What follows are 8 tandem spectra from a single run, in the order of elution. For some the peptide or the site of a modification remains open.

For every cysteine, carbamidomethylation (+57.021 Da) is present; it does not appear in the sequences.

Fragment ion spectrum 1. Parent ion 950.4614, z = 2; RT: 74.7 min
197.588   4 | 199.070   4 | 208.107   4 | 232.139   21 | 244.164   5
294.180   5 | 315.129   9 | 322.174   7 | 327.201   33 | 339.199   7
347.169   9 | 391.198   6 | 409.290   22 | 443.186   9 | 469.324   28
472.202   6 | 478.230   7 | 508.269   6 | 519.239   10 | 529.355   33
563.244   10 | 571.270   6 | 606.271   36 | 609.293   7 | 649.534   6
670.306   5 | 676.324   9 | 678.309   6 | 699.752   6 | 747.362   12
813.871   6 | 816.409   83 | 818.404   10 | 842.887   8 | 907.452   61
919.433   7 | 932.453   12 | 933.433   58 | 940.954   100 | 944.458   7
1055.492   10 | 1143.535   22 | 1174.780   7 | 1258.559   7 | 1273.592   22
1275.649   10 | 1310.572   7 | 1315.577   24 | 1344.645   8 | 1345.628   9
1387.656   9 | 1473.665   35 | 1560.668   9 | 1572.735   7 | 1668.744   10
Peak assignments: y2 +GR = 232.139, y3 +D = 347.169, y5 +TD = 563.244, y6 +L = 676.324, y7 +A = 747.362, y8 +A = 818.404, y9 +T = 919.433, y11 +SH = 1143.535, y12 +D = 1258.559, y13 +G = 1315.577, y15 +SA = 1473.665, y16 +V = 1572.735, b3 +VVQ = 327.201, prec-H2O++ = 940.954
Potential peptides: {"VVQVSAGDSHTAALTDDGR with an M+1 precursor": "90%"}
Modified residues: none; Calculated monoisotopic mass: 1897.9130 Da; Observed mass: 1898.908 Da (M+1 peak)

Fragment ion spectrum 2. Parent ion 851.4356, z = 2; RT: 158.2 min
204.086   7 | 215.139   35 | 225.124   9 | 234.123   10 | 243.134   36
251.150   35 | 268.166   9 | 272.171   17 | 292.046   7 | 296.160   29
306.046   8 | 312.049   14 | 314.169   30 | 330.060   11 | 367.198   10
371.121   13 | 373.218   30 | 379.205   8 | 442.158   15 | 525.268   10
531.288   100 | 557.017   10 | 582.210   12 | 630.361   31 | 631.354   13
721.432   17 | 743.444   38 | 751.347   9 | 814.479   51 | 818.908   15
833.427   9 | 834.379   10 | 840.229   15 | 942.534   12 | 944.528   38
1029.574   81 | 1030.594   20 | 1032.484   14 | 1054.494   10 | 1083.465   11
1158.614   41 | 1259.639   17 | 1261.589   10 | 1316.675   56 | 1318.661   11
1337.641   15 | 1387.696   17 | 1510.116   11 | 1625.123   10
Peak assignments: y2 +PR = 272.171, y3 +T = 373.218, y5 +SA = 531.288, y6 +V = 630.361, y7 +L = 743.444, y8 +A = 814.479, y9 +Q = 942.534, y10 +S = 1029.574, y11 +E = 1158.614, y12 +T = 1259.639, y13 +G = 1316.675, y14 +A = 1387.696, b2 +EL = 243.134, b3 +A = 314.169, b2-H2O = 225.124, b3-H2O = 296.160, b4-H2O = 367.198, b6-H2O = 525.268, b11-NH3 = 1054.494, a2 = 215.139
Potential peptides: {"ELAAGTESQALVSATPR with an M+1 precursor": "90%"}
Modified residues: none; Calculated monoisotopic mass: 1699.8741 Da; Observed mass: 1700.857 Da (M+1 peak)

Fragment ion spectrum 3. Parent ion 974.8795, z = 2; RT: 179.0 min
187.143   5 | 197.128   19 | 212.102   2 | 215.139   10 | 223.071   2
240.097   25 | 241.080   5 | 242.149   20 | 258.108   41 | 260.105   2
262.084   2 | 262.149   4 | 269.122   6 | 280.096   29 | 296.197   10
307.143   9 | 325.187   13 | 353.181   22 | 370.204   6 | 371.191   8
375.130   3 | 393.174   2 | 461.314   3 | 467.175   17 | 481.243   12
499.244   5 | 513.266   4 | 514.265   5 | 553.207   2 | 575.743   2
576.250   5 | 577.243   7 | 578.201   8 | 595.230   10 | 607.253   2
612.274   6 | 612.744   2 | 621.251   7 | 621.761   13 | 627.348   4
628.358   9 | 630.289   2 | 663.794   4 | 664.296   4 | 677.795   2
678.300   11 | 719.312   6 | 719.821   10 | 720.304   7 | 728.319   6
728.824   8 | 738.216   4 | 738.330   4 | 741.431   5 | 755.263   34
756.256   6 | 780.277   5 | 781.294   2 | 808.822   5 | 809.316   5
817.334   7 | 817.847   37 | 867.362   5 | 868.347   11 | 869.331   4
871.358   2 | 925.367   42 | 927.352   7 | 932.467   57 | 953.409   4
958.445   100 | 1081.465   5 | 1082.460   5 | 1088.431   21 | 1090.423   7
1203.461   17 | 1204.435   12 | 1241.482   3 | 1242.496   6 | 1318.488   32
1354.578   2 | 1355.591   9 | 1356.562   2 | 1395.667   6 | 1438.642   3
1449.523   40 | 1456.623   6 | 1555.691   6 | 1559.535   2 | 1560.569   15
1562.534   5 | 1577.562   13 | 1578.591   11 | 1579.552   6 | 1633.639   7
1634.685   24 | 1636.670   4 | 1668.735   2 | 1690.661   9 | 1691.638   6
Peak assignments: y2 +CK = 307.143, y3 +C = 467.175, y4 +Q = 595.230, y5 +C = 755.263, y6 +L = 868.347, y7 +G = 925.367, y8 +Y = 1088.431, y9 +D = 1203.461, y10 +D = 1318.488, y11 +M = 1449.523, y13 +IQ = 1690.661, b2 +EQ = 258.108, b3 +I = 371.191, b4 +Q = 499.244, b5 +M = 630.289, y4-NH3 = 578.201, y12-NH3 = 1560.569, b2-H2O = 240.097, b2-NH3 = 241.080, b3-H2O = 353.181, b4-H2O = 481.243, b5-H2O = 612.274, internal QMD = 375.130
Potential peptides: {"EQIQMDDYGLCQCCK with an M+1 precursor": "90%"}
Modified residues: only the fixed ones; Calculated monoisotopic mass: 1946.7631 Da; Observed mass: 1947.744 Da (M+1 peak)

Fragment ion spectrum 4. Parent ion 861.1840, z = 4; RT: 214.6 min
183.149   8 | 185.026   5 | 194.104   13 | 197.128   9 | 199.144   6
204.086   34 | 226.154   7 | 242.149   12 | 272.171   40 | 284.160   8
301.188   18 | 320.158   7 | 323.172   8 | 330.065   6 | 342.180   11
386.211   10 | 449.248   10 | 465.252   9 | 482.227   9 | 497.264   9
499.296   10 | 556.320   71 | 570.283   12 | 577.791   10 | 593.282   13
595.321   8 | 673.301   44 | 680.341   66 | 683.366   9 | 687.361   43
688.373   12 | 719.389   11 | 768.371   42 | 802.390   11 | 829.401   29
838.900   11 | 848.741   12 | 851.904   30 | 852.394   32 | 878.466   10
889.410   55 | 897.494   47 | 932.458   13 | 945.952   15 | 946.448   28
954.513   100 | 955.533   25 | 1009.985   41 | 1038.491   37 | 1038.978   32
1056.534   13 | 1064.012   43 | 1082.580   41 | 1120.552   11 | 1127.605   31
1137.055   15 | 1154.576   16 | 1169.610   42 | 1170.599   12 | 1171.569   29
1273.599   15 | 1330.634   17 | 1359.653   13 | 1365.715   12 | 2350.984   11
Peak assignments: y2 +PR = 272.171, y3 +N = 386.211, y4 +L = 499.296, y5 +G = 556.320, y6 +M = 687.361, y8 +PL = 897.494, y8++ = 449.248, y9 +G = 954.513, y10 +Q = 1082.580, y11 +S = 1169.610, y13 +PV = 1365.715, y13++ = 683.366, b19++ = 889.410, b19+++ = 593.282, b20++ +I = 945.952, b21++ +Q = 1009.985, b22++ +G = 1038.491, b27+++ = 848.741, b18-H2O++ = 851.904, b18-NH3++ = 852.394, b25-NH3++ = 1171.569, internal PV = 197.128, internal IQ = 242.149, internal PVS = 284.160, internal PLM = 342.180, b20++ M+1 = 946.448
Potential peptides: {"GMQGPPHPHGIQGGPGSQGIQGPVSQGPLMGLNPR with an M+1 precursor": "90%"}
Modified residues: none; Calculated monoisotopic mass: 3439.6990 Da; Observed mass: 3440.707 Da (M+1 peak)

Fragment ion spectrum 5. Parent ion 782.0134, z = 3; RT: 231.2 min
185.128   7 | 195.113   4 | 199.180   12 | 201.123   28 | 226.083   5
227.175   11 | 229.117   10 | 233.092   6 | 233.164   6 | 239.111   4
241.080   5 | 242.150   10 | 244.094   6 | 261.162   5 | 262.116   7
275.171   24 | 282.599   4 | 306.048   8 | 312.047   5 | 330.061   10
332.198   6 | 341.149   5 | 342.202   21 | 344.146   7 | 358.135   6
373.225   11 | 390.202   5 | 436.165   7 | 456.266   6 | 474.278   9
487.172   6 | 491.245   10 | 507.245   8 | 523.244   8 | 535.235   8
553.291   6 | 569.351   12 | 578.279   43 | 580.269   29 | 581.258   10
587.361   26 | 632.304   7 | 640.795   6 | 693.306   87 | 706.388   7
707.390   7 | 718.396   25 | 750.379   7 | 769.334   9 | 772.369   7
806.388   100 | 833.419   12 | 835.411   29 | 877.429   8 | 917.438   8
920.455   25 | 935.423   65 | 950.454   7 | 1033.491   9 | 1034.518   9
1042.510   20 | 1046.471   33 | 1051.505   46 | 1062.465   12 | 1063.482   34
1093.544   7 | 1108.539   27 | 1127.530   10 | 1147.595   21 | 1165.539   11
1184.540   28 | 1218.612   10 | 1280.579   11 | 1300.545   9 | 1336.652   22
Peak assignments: y3 +GAK = 275.171, y4 +D = 390.202, y5 +T = 491.245, y6 +S = 578.279, y7 +D = 693.306, y8 +L = 806.388, y9 +E = 935.423, y10 +Q = 1063.482, b3 +KLM = 373.225, b4 +T = 474.278, b5 +I = 587.361, b6 +M = 718.396, b7 +D = 833.419, b8 +S = 920.455, b9 +M = 1051.505, b10 +N = 1165.539, b11 +D = 1280.579, b11++ = 640.795, b13++ +QE = 769.334, y2-NH3 = 201.123, y9-H2O = 917.438, y10-NH3 = 1046.471, y10-H2O++ = 523.244, y11-NH3++ = 581.258, b4-H2O = 456.266, b5-H2O = 569.351, b9-H2O = 1033.491, internal LD = 229.117, internal DQ = 244.094, internal NDQ = 358.135
Potential peptides: {"KLMTIMDSMNDQELDSTDGAK with an M+1 precursor": "85%"}
Modified residues: none; Calculated monoisotopic mass: 2342.0440 Da; Observed mass: 2343.018 Da (M+1 peak)

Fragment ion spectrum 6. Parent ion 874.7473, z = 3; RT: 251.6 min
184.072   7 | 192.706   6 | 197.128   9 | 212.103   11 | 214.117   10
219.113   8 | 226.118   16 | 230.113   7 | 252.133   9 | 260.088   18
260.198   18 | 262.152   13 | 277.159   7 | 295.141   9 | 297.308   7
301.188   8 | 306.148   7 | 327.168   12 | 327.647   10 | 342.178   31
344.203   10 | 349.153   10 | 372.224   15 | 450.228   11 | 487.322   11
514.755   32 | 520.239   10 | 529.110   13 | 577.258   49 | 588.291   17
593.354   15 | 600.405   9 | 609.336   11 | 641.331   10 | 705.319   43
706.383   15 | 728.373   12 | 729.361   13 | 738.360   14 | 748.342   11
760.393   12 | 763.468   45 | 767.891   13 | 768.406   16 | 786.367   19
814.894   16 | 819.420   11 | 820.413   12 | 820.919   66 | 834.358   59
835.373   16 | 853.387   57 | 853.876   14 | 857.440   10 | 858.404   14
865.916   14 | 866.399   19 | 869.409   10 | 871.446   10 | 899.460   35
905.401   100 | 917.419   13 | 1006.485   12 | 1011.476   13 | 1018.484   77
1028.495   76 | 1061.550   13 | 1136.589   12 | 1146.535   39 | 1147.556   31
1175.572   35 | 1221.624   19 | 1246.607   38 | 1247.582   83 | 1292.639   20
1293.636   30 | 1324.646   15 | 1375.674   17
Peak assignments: y2 +SR = 262.152, y4 +EE = 520.239, y5 +G = 577.258, y6 +Q = 705.319, y7 +E = 834.358, y8 +A = 905.401, y9 +L = 1018.484, y10 +Q = 1146.535, y11 +T = 1247.582, b7 = 786.367, b8 +L = 899.460, b8++ = 450.228, b9 +E = 1028.495, b9++ = 514.755, b10 +F = 1175.572, b10++ = 588.291, b11 +A = 1246.607, b13++ +QT = 738.360, y15-NH3++ = 853.387, b9-NH3 = 1011.476, b13-H2O++ = 729.361, internal QT-H2O = 212.103, internal FA = 219.113, internal QT = 230.113
Potential peptides: {"QRETEAALEFAQTQLAEQGEESR with an M+1 precursor": "75%", "QRETEAALEFAQ[Deamidated]TQLAEQGEESR": "10%"}
Observed mass: 2621.220 Da (M+1 peak)

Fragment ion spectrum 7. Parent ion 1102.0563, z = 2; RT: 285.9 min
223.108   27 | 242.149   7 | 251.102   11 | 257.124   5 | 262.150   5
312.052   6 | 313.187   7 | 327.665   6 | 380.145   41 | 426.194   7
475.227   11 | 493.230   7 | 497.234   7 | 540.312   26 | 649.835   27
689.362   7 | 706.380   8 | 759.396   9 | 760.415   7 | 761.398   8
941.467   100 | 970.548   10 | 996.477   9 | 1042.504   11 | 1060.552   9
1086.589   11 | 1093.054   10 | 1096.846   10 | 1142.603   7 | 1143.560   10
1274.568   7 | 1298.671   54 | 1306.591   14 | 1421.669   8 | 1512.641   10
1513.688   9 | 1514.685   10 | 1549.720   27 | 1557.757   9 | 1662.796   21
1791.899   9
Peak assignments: y2 +SR = 262.150, y8 = 941.467, y9 +T = 1042.504, y10 +T = 1143.560, y13 +QDY = 1549.720, y14 +I = 1662.796, b3 +ALQ = 313.187, b5 +QV = 540.312, internal DYT = 380.145
Potential peptides: {"ALQQVIQDYTTPPNEELSR with an M+1 precursor": "90%"}
Modified residues: none; Calculated monoisotopic mass: 2201.0964 Da; Observed mass: 2202.098 Da (M+1 peak)

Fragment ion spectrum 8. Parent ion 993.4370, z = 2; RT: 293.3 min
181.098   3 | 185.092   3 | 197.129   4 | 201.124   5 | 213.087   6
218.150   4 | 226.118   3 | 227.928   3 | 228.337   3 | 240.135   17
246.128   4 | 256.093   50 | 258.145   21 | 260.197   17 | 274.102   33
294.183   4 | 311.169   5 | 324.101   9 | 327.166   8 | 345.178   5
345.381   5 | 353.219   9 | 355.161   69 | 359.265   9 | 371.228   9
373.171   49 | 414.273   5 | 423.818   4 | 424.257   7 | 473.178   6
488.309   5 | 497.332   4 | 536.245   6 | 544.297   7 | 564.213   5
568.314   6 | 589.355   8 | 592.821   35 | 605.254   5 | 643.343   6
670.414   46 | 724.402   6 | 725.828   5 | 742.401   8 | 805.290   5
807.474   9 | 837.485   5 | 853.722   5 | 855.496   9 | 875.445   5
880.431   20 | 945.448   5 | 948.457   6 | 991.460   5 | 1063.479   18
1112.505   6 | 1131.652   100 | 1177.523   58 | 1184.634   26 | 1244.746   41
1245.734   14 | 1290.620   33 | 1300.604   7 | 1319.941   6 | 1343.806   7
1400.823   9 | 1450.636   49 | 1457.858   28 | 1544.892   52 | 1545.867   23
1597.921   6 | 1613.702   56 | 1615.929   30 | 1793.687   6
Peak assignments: y2 +LK = 260.197, y3 +V = 359.265, y4 +E = 488.309, y5 +T = 589.355, y8 +DDE = 948.457, y9 +D = 1063.479, y10 +N = 1177.523, y11 +L = 1290.620, y12 +C = 1450.636, y12++ = 725.828, y13 +Y = 1613.702, b2 +[Carbamyl]-ET = 274.102, b3 +V = 373.171, b2-H2O = 256.093, b3-H2O = 355.161, a3 = 345.178, internal TV = 201.124, internal YC = 324.101
Potential peptides: {"[Carbamyl]-ETVYCLNDDDETEVLK": "99%"}
Modified residues: carbamylation on the N-terminus; Calculated monoisotopic mass: 1984.8572 Da; Observed mass: 1984.859 Da

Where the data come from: Sample: Homo sapiens. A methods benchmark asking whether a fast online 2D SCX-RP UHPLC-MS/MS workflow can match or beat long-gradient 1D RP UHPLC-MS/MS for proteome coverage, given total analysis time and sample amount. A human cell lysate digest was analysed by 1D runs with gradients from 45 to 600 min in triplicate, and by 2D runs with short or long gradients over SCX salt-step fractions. Recorded for this sample: material: cell lysate tryptic digest; method: 1D RP UHPLC-MS/MS, 600 min gradient. The protease here was trypsin. The technique used to fragment the peptides was HCD.